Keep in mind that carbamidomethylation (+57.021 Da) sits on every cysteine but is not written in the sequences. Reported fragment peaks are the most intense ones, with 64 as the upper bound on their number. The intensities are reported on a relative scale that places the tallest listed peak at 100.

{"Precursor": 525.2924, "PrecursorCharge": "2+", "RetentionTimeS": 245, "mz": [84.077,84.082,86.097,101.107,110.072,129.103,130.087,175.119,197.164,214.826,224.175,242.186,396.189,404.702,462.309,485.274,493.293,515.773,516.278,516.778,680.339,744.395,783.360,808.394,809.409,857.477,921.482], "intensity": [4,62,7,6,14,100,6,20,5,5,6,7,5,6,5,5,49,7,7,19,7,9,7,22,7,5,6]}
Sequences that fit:
1. KLQETM[Oxidation]KR (high)
Formula: C43H80N14O14S
Backbone bonds with an ion: 4 of 7
Precursor neutral mass: 1048.570 Da
Order taken from the database: E4-K7
Interpreted peaks: 84.08 = immonium K-NH3, 86.10 = immonium L/I, 101.11 = a1, 175.12 = y1, 224.18 = b2-H2O, 242.19 = b2, 396.19 = y6-NH3²⁺, 404.70 = y6²⁺, 493.29 = prec-CH4SO²⁺, 516.78 = prec-NH3²⁺, 680.34 = y5, 744.40 = y6-CH4SO, 808.39 = y6, 857.48 = y7-CH4SO, 921.48 = y7

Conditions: The sample material stems from Nasonia vitripennis. The proteins had been digested by trypsin. Instrument = Q Exactive HF.